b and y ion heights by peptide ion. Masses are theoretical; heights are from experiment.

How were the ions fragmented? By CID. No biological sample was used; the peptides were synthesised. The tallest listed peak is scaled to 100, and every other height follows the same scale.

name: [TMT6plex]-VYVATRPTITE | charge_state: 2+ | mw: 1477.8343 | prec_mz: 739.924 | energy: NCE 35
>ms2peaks
249.108:4.0 y2
329.239:40.0 b1
362.192:1.0 y3
460.282:22.0 b6(2+)
492.302:38.0 b2
508.808:1.0 b7(2+)
559.332:8.0 b8(2+)
560.293:15.0 y5
591.370:33.0 b3
615.874:11.0 b9(2+)
662.407:26.0 b4
666.398:39.0 b10(2+)
716.394:8.0 y6
763.455:12.0 b5
817.441:14.0 y7
888.479:40.0 y8
919.556:15.0 b6
987.547:37.0 y9
1117.657:1.0 b8
1150.610:100.0 y10
1230.741:3.0 b9

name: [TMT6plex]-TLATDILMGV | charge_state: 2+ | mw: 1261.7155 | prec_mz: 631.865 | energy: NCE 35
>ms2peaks
306.148:30.5 y3
419.232:30.5 y4
444.302:5.6 b2
515.339:27.8 b3
532.316:8.3 y5
616.387:16.7 b4
731.414:2.8 b5
844.498:47.2 b6
957.582:100.0 b7
1088.622:5.6 b8
1145.644:2.8 b9

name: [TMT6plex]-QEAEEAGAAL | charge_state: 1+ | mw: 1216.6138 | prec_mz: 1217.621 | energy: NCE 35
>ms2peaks
358.229:2.0 b1
487.271:12.0 b2
558.308:10.0 b3
687.351:24.0 b4
816.394:49.0 b5
887.431:48.0 b6
944.452:44.0 b7
1015.489:100.0 b8
1086.526:97.0 b9

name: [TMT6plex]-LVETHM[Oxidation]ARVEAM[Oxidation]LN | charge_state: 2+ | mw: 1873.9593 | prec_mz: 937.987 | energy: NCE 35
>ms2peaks
343.254:12.5 b1
442.323:12.5 b2
571.365:25.0 b3
652.808:6.2 y11(2+)
672.413:12.5 b4
706.382:43.8 b10(2+)
741.900:25.0 b11(2+)
809.472:12.5 b5
815.418:50.0 b12(2+)
848.429:18.8 y7
871.960:100.0 b13(2+)
919.467:18.8 y8
1304.609:12.5 y11

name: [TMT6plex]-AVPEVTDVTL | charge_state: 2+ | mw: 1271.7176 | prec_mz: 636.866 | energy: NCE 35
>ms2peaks
233.150:38.9 y2
332.218:2.8 y3
400.276:22.2 b2
447.245:5.6 y4
548.293:11.1 y5
626.371:8.3 b4
725.440:22.2 b5
826.487:16.7 b6
873.456:13.9 y8
941.514:47.2 b7
1040.583:100.0 b8